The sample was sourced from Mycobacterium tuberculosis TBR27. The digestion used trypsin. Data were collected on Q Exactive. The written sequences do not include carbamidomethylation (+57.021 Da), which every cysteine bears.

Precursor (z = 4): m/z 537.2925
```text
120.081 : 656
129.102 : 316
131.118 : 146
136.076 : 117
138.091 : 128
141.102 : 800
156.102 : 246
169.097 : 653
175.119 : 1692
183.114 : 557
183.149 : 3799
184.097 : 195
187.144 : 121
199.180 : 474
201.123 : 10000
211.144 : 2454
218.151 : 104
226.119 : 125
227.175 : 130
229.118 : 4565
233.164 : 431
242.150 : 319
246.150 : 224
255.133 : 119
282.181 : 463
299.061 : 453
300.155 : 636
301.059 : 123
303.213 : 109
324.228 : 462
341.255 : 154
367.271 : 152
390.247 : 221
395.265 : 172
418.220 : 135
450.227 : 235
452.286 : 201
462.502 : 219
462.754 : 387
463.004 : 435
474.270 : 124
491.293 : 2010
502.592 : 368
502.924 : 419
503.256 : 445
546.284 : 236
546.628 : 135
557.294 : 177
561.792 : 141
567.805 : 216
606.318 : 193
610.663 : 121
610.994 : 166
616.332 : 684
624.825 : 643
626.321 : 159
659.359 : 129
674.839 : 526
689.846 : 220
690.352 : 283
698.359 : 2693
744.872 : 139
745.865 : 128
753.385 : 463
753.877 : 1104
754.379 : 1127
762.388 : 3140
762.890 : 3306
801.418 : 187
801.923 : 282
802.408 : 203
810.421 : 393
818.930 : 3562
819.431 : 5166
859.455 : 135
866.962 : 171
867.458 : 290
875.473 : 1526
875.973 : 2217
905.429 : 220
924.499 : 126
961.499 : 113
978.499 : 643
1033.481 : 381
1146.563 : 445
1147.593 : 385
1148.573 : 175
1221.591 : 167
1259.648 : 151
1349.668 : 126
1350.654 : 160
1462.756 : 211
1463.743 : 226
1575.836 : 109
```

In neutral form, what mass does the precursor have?
2145.141 Da. Working: subtract the proton mass 1.00728 from the m/z, then multiply by 4.

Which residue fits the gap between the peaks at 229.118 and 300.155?
The gap amounts to 71.037; the matching residue is alanine (A) at residue mass 71.037.

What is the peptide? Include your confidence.
DLAPLLQFNRPQFDTSKR (99%)

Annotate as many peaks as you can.
a2 (201.123), b14-H2O++ (819.431), b2 (229.118), PL-CO internal (183.149), y13++ (818.930), y12++ M+1 (762.890), y12++ (762.388), y11++ (698.359), PL internal (211.144), y14++ M+1 (875.973), y4 (491.293), y1 (175.119), y14++ (875.473), y12-NH3++ M+1 (754.379), y12-NH3++ (753.877), AP-CO internal (141.102), y15+++ (616.332), imm. F (120.081), AP internal (169.097), y10++ (624.825), y8 (978.499), b3 (300.155), LL-CO internal (199.180), LAP internal (282.181), y6 (753.385), PLL internal (324.228), LQFN internal (503.256), y15++++ M+2 (463.004), y13-NH3++ (810.421), y15++++ M+1 (462.754), LQ internal (242.150), y14-NH3++ M+1 (867.458), y11-NH3++ M+1 (690.352), y13+++ (546.284), y4++ (246.150), y3 (390.247), y11-NH3++ (689.846), y15++++ (462.502), y9++ (567.805), PLLQ internal (452.286), y5 (606.318), LAPL internal (395.265), y14-NH3++ (866.962), FNR internal (418.220), LL internal (227.175), PQ internal (226.119), y4-NH3 (474.270), y2 (303.213)